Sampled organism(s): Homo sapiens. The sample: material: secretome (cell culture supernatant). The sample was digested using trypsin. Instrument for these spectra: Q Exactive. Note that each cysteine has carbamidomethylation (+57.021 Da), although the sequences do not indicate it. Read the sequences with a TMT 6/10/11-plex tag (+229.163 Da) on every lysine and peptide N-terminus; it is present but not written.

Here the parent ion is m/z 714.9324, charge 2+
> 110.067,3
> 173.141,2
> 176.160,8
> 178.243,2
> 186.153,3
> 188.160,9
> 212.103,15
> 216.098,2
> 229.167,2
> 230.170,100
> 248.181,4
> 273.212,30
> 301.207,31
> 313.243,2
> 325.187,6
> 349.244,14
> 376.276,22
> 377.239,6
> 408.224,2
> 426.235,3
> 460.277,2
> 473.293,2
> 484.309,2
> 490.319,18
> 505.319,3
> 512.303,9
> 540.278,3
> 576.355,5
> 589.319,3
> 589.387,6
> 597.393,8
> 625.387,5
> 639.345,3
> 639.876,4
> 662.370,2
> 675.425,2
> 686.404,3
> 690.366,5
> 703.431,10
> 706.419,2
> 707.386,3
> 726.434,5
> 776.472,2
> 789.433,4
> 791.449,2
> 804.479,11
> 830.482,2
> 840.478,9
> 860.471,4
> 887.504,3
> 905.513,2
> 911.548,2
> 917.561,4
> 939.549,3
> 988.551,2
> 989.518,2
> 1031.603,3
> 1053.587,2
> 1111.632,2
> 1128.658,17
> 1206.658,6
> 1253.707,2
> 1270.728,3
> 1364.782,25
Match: APNLTNVNK - high
Modified residues: only the fixed ones | Elemental formula: C57[13C]8H111N15[15N]2O18 | Monoisotopic mass: 1427.8502 Da | Error: +0.0 ppm | Organism: Homo sapiens | Order not shown by the fragments: none
Peak identities: 212.10: internal-PN, 216.10: internal-TN, 230.17: whole tag, 273.21: a1, 301.21: b1, 325.19: internal-PNL, 376.28: y1, 426.24: internal-PNLT, 473.29: y2-17, 484.31: a3, 490.32: y2, 512.30: b3, 540.28: internal-PNLTN, 589.39: y3, 597.39: a4, 625.39: b4, 639.35: internal-PNLTNV, 686.40: y4-17, 703.43: y4, 706.42: precursor-17^2, 726.43: b5, 804.48: y5, 840.48: b6, 911.55: a7, 917.56: y6, 939.55: b7, 1031.60: y7, 1053.59: b8, 1111.63: y8-17, 1128.66: y8